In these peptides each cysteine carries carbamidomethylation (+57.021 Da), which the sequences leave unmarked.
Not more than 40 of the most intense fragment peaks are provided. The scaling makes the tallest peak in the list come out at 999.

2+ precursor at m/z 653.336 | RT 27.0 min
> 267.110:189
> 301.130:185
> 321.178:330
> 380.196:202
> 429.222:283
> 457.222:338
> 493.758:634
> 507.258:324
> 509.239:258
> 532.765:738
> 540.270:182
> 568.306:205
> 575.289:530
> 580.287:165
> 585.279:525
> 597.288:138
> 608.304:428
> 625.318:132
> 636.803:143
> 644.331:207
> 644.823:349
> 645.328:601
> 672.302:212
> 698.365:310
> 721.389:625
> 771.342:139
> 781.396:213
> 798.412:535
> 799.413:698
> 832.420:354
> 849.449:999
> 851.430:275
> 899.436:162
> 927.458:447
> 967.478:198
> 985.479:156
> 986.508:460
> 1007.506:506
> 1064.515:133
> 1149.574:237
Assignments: 301.130 = int YH; 321.178 = y3; 457.222 = b4; 493.758 = y8++; 507.258 = y4; 575.289 = y9++; 580.287 = b10++; 585.279 = b5; 608.304 = y5; 644.331 = precursor-H2O++; 644.823 = precursor-NH3++; 698.365 = b6; 721.389 = y6; 781.396 = b7-H2O; 799.413 = b7; 832.420 = y7-NH3; 849.449 = y7; 967.478 = b8-H2O; 986.508 = y8; 1149.574 = y9
Sequence: GVYHQLTWSSK
P(correct): 99%
Matched intensity: 59% | Backbone bonds with an ion: 8 of 10 | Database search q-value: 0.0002 | Neutral mass: 1304.657 Da | Residues the ladder does not order: G1-V2
Probably co-isolated: LEHEYINNFK [z=2] - 380.196 = b3; 509.239 = b4; 672.302 = b5; 798.412 = y6; 927.458 = y7; 1064.515 = y8

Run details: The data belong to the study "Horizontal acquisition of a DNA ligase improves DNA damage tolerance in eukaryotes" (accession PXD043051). The analysed material came from Adineta vaga. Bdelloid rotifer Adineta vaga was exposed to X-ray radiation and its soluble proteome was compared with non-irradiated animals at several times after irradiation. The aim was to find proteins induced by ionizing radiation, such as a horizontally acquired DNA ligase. Sample conditions: material: whole animal soluble protein extract. Proteolytic enzyme: trypsin. MS used: timsTOF Pro.